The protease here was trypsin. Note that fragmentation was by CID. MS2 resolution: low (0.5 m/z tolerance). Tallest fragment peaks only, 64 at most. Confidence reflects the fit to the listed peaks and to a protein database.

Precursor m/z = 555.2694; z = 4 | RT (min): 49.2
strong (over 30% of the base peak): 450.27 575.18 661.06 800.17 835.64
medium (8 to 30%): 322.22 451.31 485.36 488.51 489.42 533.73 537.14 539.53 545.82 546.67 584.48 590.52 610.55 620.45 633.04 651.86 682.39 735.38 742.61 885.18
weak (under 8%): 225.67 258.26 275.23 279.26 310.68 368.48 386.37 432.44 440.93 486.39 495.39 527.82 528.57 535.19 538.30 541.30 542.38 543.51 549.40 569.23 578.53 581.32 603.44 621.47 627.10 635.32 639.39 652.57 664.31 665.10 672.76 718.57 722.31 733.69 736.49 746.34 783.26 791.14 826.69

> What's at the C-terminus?
R, arginine.

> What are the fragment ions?
835.64 = b14++; 450.27 = y3; 800.17 = b13++; 661.06 = b11++; 590.52 = b15+++; 742.61 = b12++; 735.38 = y6; 610.55 = b10++; 651.86 = b11-H2O++; 620.45 = y5; 537.14 = b9++; 539.53 = y13+++; 488.51 = b8++; 885.18 = b15++; 322.22 = y2; 682.39 = b17+++; 451.31 = y3 isotope; 549.40 = y4; 736.49 = y6 isotope; 621.47 = y5 isotope

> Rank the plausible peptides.
FRGIEDKEPFTYDAVQM[+15.9949]R [99%]